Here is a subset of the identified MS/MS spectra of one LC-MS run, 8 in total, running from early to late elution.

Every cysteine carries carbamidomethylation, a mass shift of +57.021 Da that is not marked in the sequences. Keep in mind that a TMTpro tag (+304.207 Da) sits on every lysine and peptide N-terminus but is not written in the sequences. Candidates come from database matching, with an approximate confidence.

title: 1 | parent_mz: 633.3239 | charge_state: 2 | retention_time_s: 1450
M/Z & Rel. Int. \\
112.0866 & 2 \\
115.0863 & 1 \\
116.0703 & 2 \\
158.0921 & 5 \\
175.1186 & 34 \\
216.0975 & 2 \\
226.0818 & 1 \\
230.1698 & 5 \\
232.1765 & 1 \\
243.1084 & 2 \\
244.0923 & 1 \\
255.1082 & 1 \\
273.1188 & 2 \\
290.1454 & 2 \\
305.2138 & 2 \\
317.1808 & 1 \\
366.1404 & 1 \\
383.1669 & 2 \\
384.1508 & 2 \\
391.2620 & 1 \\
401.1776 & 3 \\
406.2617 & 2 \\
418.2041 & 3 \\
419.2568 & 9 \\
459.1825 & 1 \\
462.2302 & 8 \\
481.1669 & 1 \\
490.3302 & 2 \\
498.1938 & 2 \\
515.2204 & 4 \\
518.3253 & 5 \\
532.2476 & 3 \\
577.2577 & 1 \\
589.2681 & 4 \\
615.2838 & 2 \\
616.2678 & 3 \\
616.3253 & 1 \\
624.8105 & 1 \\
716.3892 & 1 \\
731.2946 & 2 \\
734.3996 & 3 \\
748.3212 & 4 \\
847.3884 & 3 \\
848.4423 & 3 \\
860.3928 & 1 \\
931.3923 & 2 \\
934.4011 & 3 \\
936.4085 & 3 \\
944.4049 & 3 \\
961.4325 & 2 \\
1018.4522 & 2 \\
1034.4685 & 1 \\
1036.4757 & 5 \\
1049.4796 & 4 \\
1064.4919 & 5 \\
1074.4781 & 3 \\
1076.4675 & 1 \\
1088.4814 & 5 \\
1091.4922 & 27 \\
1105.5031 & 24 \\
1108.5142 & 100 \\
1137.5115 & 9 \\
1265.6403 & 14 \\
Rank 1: NVDTNQDR
Conf.: very high, 99%
From protein: Nucleobindin-1 (Nucb1, Q02819)
Observed mass: 1264.633 Da
Order taken from the database: D3-T4
Labelled peaks:
y1 175.1186
precursor 1265.6403
b1 419.2568
b2 518.3253
y1-NH3 158.0921
y4-NH3 515.2204
y6 748.3212
y4 532.2476
b4 734.3996
y7 847.3884
b5 848.4423
y3 418.2041
y3-NH3 401.1776
y5-NH3 616.2678
y2-NH3 273.1188
y2 290.1454
immonium R-NH3 112.0866
y5-H2O 615.2838
y6-NH3 731.2946
a2 490.3302
whole tag 305.2138
b4-H2O 716.3892
DTNQ internal 459.1825
b3-NH3 616.3253
a1 391.2620
precursor-NH3 2+ 624.8105

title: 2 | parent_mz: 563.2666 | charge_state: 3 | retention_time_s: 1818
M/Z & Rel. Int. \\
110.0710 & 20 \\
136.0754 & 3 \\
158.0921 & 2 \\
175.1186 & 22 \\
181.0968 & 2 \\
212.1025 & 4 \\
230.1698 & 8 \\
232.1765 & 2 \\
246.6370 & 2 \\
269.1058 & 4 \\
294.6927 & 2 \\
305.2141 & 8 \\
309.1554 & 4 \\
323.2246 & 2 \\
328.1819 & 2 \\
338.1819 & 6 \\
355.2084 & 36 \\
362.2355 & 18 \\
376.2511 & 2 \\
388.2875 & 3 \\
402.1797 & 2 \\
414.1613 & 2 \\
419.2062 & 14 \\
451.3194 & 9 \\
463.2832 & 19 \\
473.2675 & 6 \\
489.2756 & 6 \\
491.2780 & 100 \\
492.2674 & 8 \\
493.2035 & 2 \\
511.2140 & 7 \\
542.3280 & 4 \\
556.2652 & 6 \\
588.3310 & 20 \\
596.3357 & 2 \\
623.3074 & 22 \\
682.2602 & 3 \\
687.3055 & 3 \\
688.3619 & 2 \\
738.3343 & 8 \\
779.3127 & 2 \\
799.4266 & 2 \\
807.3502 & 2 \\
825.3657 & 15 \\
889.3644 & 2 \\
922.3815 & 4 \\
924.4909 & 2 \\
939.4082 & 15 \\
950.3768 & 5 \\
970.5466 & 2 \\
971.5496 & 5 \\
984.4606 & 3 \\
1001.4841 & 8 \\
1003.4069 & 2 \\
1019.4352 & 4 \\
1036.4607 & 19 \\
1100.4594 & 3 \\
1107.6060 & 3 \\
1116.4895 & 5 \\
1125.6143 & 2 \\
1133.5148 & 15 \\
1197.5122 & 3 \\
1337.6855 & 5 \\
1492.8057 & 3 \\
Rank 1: GEPPNSDMHPM[Oxidation]R
Conf.: very high, 99%
From protein: Serine/threonine-protein kinase 26 (Stk26, Q99JT2)
Observed mass: 1686.778 Da
Order taken from the database: S6-D7, P10-M11
Labelled peaks:
b2 491.2780
y3-CH4SO 355.2084
y5-CH4SO 623.3074
y1 175.1186
b3 588.3310
immonium H 110.0710
y9-CH4SO 1036.4607
a2 463.2832
b1 362.2355
y8-CH4SO 939.4082
y7-CH4SO 825.3657
y10-CH4SO 1133.5148
y3 419.2062
y6-CH4SO 738.3343
b7 1001.4841
y4-CH4SO 492.2674
whole tag 305.2141
PPNSD internal 511.2140
y4 556.2652
b2-H2O 473.2675
MH internal 269.1058
PPN internal 309.1554
PN internal 212.1025
y9 1100.4594
y5 687.3055
PNSDMH internal 682.2602
y10 1197.5122
b7-NH3 984.4606
y8 1003.4069
PNSD internal 414.1613
b5 799.4266
y7 889.3644
y1-NH3 158.0921
y8-H2O 2+ 493.2035
y3-NH3 402.1797

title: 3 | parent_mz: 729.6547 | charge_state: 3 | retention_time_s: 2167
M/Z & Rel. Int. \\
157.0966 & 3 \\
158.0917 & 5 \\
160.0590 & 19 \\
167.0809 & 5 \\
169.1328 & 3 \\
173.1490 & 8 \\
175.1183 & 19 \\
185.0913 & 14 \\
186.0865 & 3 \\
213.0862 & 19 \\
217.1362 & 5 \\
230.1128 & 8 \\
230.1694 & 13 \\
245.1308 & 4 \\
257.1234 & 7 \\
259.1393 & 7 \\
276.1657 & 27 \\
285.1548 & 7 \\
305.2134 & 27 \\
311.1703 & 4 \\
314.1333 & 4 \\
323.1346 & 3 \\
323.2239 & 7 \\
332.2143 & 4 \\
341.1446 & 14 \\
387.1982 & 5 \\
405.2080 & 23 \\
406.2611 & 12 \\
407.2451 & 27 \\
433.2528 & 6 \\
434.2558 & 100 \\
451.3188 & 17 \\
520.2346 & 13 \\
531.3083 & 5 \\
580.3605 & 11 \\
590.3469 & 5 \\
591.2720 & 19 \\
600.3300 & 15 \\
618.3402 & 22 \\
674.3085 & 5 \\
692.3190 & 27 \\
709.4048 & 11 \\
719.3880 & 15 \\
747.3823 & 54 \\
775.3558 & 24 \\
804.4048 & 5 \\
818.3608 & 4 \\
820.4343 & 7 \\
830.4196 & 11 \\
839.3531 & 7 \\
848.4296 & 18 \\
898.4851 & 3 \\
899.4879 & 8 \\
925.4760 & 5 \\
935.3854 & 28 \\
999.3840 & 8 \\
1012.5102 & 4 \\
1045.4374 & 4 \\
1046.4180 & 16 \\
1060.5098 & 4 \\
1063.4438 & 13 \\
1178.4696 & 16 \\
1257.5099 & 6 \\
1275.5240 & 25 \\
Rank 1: EPSETPDQCM[Oxidation]TADETR
Conf.: very high, 99%
From protein: CD44 antigen (Cd44, P15379)
Observed mass: 2185.942 Da
Order taken from the database: P6-D7
Labelled peaks:
b1 434.2558
b4 747.3823
y8-CH4SO 935.3854
y2 276.1657
y6 692.3190
whole tag 305.2134
y11-CH4SO 1275.5240
y7-CH4SO 775.3558
y3 405.2080
b3 618.3402
y5 591.2720
PD internal 213.0862
y1 175.1183
b5 848.4296
y10-CH4SO 1178.4696
a4 719.3880
b3-H2O 600.3300
PDQ internal 341.1446
PS internal 185.0913
y4 520.2346
y9-CH4SO 1063.4438
a1 406.2611
b5-H2O 830.4196
y8 999.3840
y2-NH3 259.1393
a5 820.4343
y7 839.3531
y3-H2O 387.1982
PS-H2O internal 167.0809
b2 531.3083
a3 590.3469
y1-NH3 158.0917
y6-H2O 674.3085
b7 1060.5098
PSE internal 314.1333
PS-CO internal 157.0966

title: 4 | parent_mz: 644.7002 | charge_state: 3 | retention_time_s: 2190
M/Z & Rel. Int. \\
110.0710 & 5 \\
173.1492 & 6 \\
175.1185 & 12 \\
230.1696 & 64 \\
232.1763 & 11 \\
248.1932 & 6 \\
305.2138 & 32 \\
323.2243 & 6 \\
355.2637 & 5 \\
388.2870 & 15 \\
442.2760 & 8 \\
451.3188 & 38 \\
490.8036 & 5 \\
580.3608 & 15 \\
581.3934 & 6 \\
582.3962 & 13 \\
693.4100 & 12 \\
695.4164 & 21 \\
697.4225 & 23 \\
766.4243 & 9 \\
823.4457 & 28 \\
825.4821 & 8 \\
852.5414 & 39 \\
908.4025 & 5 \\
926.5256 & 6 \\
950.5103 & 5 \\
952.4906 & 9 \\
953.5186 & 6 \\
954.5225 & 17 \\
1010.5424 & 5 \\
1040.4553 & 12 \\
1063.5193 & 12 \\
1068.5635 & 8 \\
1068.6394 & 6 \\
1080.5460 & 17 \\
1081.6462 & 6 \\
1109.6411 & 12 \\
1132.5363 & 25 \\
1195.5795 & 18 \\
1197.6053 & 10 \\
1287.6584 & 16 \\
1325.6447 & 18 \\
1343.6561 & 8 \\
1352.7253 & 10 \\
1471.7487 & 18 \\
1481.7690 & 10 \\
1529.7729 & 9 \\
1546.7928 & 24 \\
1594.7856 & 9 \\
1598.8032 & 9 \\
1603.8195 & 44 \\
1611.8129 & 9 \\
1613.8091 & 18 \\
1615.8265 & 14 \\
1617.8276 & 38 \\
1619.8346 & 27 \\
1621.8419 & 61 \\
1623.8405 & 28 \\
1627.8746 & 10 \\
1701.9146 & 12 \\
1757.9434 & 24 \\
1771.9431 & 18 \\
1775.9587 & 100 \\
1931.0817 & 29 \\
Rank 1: KDQEGGEEK
Conf.: very high, 99%
From protein: Protein diaphanous homolog 1 (Diaph1, O08808)
Observed mass: 1931.079 Da
Order taken from the database: G6-E7
Labelled peaks:
b2 852.5414
y1 451.3188
whole tag 305.2138
y5 823.4457
y8 1195.5795
y7 1080.5460
y2 580.3608
y7-NH3 1063.5193
b4 1109.6411
b8 1481.7690
b7 1352.7253
y6 952.4906
y4 766.4243
a4 1081.6462
b3 2+ 490.8036

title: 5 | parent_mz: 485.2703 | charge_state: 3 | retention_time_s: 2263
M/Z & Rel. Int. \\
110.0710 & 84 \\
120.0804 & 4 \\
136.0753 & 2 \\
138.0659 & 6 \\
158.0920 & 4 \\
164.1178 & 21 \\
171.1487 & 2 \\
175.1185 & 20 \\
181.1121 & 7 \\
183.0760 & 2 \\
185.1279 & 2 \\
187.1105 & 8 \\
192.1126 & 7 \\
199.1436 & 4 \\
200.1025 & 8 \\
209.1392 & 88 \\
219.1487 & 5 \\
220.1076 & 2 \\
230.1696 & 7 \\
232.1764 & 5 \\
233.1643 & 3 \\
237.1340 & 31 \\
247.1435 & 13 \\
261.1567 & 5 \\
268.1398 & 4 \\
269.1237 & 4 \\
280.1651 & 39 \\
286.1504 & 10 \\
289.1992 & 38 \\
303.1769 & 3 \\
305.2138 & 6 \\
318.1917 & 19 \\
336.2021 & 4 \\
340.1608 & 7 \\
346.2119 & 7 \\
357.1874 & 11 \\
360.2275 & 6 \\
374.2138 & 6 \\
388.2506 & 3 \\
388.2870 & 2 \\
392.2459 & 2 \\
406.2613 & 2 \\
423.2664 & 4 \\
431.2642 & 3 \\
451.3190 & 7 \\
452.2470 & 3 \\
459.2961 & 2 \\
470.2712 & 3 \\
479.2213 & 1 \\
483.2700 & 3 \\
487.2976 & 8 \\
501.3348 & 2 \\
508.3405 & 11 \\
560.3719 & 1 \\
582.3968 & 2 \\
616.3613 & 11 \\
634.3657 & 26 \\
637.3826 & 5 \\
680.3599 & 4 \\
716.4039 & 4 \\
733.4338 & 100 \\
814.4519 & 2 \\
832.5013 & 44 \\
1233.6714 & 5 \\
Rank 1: M[Oxidation]LDHEGK
Conf.: high, 95%
Observed mass: 1452.789 Da
Order taken from the database: L2-D3
Labelled peaks:
immonium H 110.0710
y2 508.3405
b3-CH4SO 616.3613
y1 451.3190
whole tag 305.2138
y3 637.3826
b3 680.3599
b1 452.2470
b2-CH4SO 501.3348

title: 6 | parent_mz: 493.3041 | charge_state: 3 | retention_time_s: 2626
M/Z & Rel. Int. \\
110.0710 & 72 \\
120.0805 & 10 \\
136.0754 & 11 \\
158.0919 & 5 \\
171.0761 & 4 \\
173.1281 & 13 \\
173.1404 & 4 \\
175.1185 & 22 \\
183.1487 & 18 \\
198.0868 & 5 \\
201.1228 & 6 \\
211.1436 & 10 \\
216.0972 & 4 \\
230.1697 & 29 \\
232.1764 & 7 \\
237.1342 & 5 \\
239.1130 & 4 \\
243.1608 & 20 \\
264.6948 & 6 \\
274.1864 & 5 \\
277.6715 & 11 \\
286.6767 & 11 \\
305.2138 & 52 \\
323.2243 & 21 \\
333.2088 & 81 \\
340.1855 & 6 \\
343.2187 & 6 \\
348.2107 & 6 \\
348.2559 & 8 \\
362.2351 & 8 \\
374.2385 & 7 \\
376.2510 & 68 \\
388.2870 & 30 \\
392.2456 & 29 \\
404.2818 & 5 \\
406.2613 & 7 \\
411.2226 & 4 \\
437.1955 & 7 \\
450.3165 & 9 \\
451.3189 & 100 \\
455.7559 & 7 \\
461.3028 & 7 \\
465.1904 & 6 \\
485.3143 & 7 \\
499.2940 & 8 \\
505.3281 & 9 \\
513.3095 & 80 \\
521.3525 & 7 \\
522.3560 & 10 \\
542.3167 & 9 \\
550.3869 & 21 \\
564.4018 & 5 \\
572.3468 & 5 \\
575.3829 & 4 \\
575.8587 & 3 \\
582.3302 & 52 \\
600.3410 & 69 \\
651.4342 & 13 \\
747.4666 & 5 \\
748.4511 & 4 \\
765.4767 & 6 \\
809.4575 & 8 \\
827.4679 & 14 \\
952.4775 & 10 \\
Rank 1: AHSLNTVK
Conf.: very high, 99%
From protein: A-kinase anchor protein 10, mitochondrial (Akap10, O88845)
Observed mass: 1476.890 Da
Order taken from the database: none
Labelled peaks:
y1 451.3189
b2 513.3095
immonium H 110.0710
b3 600.3410
b1 376.2510
whole tag 305.2138
b3-H2O 582.3302
y2 550.3869
b5 827.4679
y3 651.4342
SL-CO internal 173.1281
b5-H2O 809.4575
a1 348.2559
a2 485.3143
y4-H2O 2+ 374.2385
b6-H2O 2+ 455.7559
y4 765.4767
b4-H2O 2+ 348.2107
SL internal 201.1228
NT-H2O internal 198.0868
a3 572.3468
y4-H2O 747.4666
NT internal 216.0972
y4-NH3 748.4511

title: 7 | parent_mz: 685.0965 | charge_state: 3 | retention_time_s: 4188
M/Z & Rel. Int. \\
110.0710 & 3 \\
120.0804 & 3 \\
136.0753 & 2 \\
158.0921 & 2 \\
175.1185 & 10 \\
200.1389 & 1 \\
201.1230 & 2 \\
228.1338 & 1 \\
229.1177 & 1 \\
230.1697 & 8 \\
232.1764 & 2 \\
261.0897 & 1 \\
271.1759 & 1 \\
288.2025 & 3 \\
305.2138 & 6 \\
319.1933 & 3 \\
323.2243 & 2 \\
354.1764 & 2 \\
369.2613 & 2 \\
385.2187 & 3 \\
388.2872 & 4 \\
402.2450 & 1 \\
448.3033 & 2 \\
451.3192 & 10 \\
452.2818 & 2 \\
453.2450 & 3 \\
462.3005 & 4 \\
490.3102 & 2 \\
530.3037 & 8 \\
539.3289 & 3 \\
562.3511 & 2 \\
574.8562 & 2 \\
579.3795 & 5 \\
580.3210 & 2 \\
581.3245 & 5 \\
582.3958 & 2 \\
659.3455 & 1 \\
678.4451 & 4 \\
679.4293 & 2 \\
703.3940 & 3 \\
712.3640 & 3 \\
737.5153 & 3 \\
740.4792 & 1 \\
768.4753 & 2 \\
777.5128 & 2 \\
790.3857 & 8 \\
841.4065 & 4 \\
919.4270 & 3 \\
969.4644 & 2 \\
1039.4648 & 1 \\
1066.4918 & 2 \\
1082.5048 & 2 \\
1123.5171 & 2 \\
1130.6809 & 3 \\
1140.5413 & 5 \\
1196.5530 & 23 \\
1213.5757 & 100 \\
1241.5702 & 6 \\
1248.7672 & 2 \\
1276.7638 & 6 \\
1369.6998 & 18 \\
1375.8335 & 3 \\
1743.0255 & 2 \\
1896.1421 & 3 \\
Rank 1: KWPQQVVQK
Conf.: high, 90%
From protein: High mobility group protein HMGI-C (Hmga2, P52927)
Observed mass: 2052.268 Da
Order taken from the database: P3-Q4
Labelled peaks:
y1 451.3192
b5 1276.7638
whole tag 305.2138
y2 579.3795
y3 678.4451
b2 2+ 462.3005
b1 737.5153
y7 1130.6809
b6 1375.8335
b1 2+ 369.2613
y2-NH3 562.3511
b4 2+ 574.8562
a5 1248.7672
y4 777.5128
Likely also present: FEMEQNLR (2+), giving y1 175.1185, y2 288.2025, y3 402.2450, y4 530.3037, b2 581.3245, y5 659.3455, b3 712.3640, y6 790.3857, b4 841.4065, y7 919.4270, b5 969.4644

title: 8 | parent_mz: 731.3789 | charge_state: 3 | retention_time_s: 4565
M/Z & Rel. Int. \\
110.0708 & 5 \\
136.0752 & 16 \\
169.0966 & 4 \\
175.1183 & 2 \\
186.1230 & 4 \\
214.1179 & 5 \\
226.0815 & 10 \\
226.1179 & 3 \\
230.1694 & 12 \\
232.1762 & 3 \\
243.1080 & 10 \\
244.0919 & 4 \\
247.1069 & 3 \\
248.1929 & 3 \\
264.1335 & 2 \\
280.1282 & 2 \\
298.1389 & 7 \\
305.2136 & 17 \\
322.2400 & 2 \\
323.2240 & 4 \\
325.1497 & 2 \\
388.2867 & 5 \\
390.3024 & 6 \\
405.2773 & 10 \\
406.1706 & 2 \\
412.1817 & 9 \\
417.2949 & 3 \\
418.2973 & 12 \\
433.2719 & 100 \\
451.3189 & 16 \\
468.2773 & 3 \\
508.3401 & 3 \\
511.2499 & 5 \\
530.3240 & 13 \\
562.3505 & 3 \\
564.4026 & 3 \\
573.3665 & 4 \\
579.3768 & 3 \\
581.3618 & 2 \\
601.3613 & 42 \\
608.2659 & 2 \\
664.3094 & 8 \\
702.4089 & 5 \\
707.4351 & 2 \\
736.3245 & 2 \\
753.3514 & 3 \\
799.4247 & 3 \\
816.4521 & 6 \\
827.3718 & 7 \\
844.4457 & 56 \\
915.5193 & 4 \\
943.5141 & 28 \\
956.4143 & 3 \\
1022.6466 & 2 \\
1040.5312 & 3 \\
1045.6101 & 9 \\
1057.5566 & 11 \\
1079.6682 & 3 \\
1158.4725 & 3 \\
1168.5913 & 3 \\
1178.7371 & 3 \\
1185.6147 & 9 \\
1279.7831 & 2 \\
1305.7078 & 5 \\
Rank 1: EDDYESDAATIVQK
Conf.: high, 90%
From protein: E3 ubiquitin-protein ligase UBR4 (Ubr4, A2AN08)
Observed mass: 2191.115 Da
Order taken from the database: E1-D3, S6-D7, A8-V12
Labelled peaks:
whole tag 305.2136
y1 451.3189
immonium Y 136.0752
b3 664.3094
b4 827.3718
b7 1158.4725
y2-NH3 562.3505
b5 956.4143
y2 579.3768

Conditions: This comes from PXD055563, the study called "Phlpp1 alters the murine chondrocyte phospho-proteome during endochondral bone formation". Source species: Mus musculus. Sample conditions: material: chondrocytes; extract: total protein (unenriched); fraction: 11. Protease used: trypsin. Acquired on Orbitrap Fusion Lumos.